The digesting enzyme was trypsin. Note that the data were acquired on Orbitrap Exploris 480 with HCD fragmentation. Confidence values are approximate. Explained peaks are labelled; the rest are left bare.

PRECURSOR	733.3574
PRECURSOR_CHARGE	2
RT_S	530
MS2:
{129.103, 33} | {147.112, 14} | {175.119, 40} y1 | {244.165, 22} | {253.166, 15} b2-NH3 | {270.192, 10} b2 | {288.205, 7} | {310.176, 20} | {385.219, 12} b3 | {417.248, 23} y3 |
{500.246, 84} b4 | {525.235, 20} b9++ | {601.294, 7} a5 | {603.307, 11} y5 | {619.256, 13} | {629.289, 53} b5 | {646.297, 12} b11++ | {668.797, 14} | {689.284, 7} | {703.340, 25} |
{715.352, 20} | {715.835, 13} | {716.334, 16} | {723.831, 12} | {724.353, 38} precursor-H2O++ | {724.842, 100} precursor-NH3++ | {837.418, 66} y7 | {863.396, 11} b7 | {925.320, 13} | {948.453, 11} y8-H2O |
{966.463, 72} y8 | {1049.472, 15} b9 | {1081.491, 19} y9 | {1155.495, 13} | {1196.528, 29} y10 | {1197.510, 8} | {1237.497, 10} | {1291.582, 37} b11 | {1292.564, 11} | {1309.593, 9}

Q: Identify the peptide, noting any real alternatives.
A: IRDDEPHGEIER
How sure: 99%

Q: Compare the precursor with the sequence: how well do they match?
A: Error in ppm: +3.1 (calculated m/z 733.3551).

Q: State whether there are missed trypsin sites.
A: The count is 1, after R2.